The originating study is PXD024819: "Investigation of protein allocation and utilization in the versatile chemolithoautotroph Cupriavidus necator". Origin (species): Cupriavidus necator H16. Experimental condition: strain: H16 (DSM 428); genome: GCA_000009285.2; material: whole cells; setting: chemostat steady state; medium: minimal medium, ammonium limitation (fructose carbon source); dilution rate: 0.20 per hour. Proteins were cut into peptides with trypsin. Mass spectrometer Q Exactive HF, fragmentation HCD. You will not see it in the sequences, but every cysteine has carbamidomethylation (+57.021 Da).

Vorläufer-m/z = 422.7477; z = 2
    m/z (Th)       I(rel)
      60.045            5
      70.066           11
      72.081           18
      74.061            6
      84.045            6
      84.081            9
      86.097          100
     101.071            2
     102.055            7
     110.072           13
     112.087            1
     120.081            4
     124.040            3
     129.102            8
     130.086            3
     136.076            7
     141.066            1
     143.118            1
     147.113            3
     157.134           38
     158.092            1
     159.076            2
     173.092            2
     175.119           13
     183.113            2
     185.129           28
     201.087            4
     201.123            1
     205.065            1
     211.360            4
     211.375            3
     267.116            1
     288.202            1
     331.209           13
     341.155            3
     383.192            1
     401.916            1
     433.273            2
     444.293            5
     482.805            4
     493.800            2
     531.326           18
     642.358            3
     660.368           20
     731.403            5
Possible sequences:
#1 LAESLGVR (0.99)
Modifications: none
Chemical formula: C36H65N11O12
Mass error: -0.7 ppm
Share of listed intensity explained: 75%
Backbone bonds with an ion: 6 of 7
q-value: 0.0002
Organism: Cupriavidus necator
Assignments: y1 (175.119); y3 (331.209); y4 (444.293); y5 (531.326); y6 (660.368); y7 (731.403); b2 (185.129); y1-NH3 (158.092); y6-H2O (642.358); b4-H2O (383.192); a2 (157.134); int AE-CO (173.092); int SL-H2O (183.113); int AE (201.087); int SL (201.123); immonium S (60.045); immonium V (72.081); immonium E-H2O (84.045); immonium L/I (86.097); immonium E (102.055); immonium R-NH3 (112.087)